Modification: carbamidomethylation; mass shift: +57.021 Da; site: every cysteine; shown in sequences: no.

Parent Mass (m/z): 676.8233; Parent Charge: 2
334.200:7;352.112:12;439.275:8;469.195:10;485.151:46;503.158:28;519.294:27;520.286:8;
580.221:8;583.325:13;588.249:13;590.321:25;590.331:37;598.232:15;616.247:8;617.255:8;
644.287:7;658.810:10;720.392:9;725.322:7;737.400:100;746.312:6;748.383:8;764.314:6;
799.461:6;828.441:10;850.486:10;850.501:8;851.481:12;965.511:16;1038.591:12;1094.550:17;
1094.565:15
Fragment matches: y4 519.294 | y5 590.331 | y6 737.400 | y7 850.486 | y8 965.511 | y9 1094.550 | b4 503.158 | b5 616.247 | b4-H2O 485.151 | b5-H2O 598.232 | a5 588.249
Top candidate: EEEDIFASVWK, confident
PTMs: none | Molecular formula: C62H89N13O21 | Calculated mass: 1351.6296 Da | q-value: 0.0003 | Neutral mass: 1351.632 Da | Order not fixed by the main ion series: S8-K11

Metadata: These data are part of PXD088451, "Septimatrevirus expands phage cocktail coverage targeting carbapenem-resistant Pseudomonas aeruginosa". Digestion: trypsin. The measurements were made on timsTOF HT.